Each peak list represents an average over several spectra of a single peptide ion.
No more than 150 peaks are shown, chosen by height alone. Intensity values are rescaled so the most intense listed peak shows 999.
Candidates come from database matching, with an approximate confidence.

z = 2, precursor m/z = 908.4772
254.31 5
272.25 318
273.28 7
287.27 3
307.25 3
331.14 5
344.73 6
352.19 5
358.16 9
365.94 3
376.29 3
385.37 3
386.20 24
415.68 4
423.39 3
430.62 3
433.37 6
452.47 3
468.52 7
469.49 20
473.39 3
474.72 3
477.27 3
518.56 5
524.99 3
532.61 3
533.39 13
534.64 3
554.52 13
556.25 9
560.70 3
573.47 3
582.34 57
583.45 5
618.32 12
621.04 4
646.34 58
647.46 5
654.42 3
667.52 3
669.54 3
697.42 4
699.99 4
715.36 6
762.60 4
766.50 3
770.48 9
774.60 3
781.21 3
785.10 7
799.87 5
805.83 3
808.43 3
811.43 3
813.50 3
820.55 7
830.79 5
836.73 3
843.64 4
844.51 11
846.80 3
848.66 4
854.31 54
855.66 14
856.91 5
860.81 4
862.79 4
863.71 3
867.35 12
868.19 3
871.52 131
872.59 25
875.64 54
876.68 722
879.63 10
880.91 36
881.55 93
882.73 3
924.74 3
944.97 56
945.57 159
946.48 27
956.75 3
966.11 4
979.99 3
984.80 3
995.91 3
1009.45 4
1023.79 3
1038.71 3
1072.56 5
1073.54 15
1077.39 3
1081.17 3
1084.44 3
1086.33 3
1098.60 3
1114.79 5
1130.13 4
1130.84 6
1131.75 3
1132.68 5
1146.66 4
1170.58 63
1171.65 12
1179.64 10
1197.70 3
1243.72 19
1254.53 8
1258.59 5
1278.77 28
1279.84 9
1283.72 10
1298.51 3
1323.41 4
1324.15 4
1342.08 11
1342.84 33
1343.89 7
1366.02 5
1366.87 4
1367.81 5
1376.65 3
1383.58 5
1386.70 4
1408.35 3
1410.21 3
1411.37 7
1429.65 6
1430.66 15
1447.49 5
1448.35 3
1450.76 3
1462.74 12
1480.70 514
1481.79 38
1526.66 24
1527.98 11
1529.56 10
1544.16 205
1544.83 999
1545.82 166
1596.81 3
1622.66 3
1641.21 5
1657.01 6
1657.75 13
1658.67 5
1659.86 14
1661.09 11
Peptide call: (tmt)-GVM(ox)LPSDQGLVSDPR
Probability correct: 99%
Formula: C74[13C]4H131N20[15N]O26S
Order not shown by the fragments: G1-V2, M3-L4, P5-D7, Q8-V11, S12-D13, P14-R15
Annotation: 272.25 y2, 386.20 b2, 646.34 b4, 647.46 b4 iso1, 871.52 y8, 872.59 y8 iso1, 945.57 b7, 946.48 b7 iso1, 1170.58 y11, 1171.65 y11 iso1, 1342.84 b11, 1343.89 b11 iso1, 1544.83 b13, 1545.82 b13 iso1

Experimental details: Source species: Zea mays. Fragmented using CID. Fragment tolerance: 0.5 m/z.